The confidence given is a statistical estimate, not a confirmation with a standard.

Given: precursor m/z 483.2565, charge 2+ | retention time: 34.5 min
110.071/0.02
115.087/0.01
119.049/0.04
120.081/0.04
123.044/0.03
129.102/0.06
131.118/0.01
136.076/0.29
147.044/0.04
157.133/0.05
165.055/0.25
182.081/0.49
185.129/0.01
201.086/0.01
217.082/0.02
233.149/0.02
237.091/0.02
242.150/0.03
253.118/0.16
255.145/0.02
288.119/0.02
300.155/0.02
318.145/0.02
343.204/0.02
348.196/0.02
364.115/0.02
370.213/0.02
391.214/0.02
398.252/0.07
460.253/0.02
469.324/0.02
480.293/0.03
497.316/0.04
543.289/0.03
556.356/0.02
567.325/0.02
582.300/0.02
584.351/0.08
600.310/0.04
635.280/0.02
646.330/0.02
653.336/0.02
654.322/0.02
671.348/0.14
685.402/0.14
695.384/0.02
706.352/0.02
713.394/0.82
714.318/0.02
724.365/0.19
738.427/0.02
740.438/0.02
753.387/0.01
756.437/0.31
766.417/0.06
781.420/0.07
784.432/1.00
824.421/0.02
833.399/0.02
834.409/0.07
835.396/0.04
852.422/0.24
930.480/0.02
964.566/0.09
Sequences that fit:
#1 IQRVSEAY, probability 0.99
Mods: none
Molecular formula: C42H68N12O14
Calculated mass: 964.4978 Da
Matched intensity: 75%
Species: Homo sapiens
Peak assignments: 182.081 (y1+); 253.118 (y2+); 724.365 (y6+); 852.422 (y7+); 242.150 (b2+); 398.252 (b3+); 497.316 (b4+); 584.351 (b5+); 713.394 (b6+); 784.432 (b7+); 706.352 (y6-H2O+); 834.409 (y7-H2O+); 835.396 (y7-NH3+); 480.293 (b4-NH3+); 567.325 (b5-NH3+); 695.384 (b6-H2O+); 348.196 (b6-H2O++); 766.417 (b7-H2O+); 469.324 (a4+); 556.356 (a5+); 685.402 (a6+); 756.437 (a7+); 201.086 (int EA); 217.082 (int SE); 288.119 (int SEA); 136.076 (Imm-Y)

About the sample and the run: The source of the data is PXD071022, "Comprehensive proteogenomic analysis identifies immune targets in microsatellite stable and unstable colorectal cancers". The sample was prepared from Homo sapiens. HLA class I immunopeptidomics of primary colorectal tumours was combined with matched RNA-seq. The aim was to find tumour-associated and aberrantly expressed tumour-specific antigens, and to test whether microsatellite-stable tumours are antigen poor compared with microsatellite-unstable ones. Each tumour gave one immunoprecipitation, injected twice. The sample: material: primary tumor tissue (colon); clinical group: colorectal adenocarcinoma; extract: HLA class I peptides (W6/32 immunoprecipitation). Enzyme: none (no digestion step). Tandem mass spectra were obtained on Orbitrap Ascend.